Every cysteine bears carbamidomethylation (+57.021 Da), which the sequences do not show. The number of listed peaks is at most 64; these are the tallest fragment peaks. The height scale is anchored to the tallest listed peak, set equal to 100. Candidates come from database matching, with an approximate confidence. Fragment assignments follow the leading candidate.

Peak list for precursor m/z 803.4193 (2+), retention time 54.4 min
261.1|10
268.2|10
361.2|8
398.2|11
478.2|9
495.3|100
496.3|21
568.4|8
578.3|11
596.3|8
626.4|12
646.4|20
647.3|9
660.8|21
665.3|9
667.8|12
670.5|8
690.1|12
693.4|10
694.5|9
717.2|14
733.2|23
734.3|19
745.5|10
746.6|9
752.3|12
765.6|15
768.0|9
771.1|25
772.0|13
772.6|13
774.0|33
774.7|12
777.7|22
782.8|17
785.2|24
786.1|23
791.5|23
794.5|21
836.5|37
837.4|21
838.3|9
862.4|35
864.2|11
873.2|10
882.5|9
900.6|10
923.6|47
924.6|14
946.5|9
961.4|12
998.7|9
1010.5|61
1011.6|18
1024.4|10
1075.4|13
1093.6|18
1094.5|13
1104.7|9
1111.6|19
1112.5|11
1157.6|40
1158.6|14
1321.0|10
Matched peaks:
261.1,y2
398.2,y3
495.3,y4
626.4,y5
836.5,y7
923.6,y8
1010.5,y9
1157.6,y10
768.0,y13++
596.3,b5
1111.6,b10
268.2,b3-H2O
578.3,b5-H2O
665.3,b6-H2O
752.3,b7-H2O
1093.6,b10-H2O
568.4,a5
794.5,parent-H2O++
496.3,y4 13C
837.4,y7 13C
924.6,y8 13C
1011.6,y9 13C
1094.5,b10-H2O 13C
1112.5,b10 13C
1158.6,y10 13C
Peptide call: ATIYFSSPLMPHNK (confidence 0.99)
Elemental formula: C74H112N18O20S; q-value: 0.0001; Residues the ladder does not order: T2-Y4, P8-L9, N13-K14

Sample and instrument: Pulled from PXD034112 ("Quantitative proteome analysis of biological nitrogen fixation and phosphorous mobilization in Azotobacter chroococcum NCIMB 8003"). Digestion protease: trypsin. Recorded with CID fragmentation (instrument: Orbitrap Fusion). MS2 resolution: low (0.5 m/z tolerance).